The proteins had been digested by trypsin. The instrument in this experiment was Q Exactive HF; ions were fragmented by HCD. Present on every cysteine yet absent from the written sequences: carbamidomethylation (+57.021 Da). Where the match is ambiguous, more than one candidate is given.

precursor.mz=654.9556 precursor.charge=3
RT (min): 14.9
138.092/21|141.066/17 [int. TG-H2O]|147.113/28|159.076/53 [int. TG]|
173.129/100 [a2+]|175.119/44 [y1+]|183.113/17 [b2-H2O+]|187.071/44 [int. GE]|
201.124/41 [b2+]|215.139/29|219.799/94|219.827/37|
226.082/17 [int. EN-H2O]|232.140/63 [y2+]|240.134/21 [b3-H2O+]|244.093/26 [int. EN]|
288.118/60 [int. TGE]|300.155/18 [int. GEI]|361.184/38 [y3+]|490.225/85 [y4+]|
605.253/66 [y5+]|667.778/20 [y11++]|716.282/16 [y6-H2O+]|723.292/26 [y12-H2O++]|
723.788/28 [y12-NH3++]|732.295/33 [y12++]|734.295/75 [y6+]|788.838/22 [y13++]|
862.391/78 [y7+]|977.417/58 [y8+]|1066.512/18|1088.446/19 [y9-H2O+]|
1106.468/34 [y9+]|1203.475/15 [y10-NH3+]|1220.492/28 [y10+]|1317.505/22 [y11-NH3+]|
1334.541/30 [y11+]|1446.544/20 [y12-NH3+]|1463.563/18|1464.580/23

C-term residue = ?
That is arginine (R).

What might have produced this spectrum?
  VTGEIENNEDKEDEEGR (near certain)

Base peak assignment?
The signal at m/z 173.129 is annotated a2+: the first 2 residues (VT), charge 1+, minus CO.

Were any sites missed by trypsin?
Yes: after K11 (1 in all).

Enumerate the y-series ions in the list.
y1, y2, y3, y4, y5, y6, y7, y8, y9, y10, y11, y12 and y13.

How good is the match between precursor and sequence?
The m/z should be 654.9556 in theory, so the error is 0.0 ppm.